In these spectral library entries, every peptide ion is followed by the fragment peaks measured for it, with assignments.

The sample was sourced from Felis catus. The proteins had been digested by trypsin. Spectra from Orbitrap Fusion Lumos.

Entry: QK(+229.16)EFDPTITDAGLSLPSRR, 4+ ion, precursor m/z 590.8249
- 101.071=3 <a1+>
- 102.055=4 <imm E>
- 110.071=5
- 120.080=23 <imm F>
- 171.112=5 <int GL>
- 175.118=9 <y1+>
- 178.237=8
- 181.097=4 <int PT-H2O>
- 187.144=6
- 199.107=6 <int PT>
- 220.662=9
- 229.667=6
- 230.170=15 <intact tag>
- 231.112=4
- 288.202=3
- 299.180=7 <b3-H2O++>
- 308.187=6 <b3++>
- 313.242=4
- 358.718=5
- 376.275=10
- 386.259=6
- 430.229=15 <b5-H2O++>
- 441.302=5
- 469.297=15 <b2-NH3+>
- 477.322=6
- 478.785=33 <y9++>
- 486.323=9 <b2+>
- 495.278=8 <y14+++>
- 498.277=6 <y4-NH3+>
- 515.305=8 <y4+>
- 536.299=9 <y10++>
- 551.793=5
- 556.366=4
- 560.794=8
- 570.341=5
- 586.822=31 <y11++>
- 598.339=25 <b3-NH3+>
- 612.428=3
- 615.365=10 <b3+>
- 643.364=26 <y12++>
- 693.888=33 <y13++>
- 698.389=4 <y6-NH3+>
- 698.880=7
- 699.392=5
- 715.421=3 <y6+>
- 720.398=4
- 733.409=16 <y14-H2O++>
- 737.414=3
- 742.414=100 <y14++>
- 745.405=5 <b4-NH3+>
- 749.403=4 <int K(+229.16)EFD>
- 755.415=9
- 756.439=3
- 762.436=3 <b4+>
- 799.927=8 <y15++>
- 823.486=4
- 859.446=4 <b5-H2O+>
- 860.433=13 <b5-NH3+>
- 868.497=5 <y8-NH3+>
- 873.465=3 <y16++>
- 877.459=12 <b5+>
- 930.490=3
- 1155.604=5 <y11-NH3+>
- 1172.636=4 <y11+>
Certainty: firm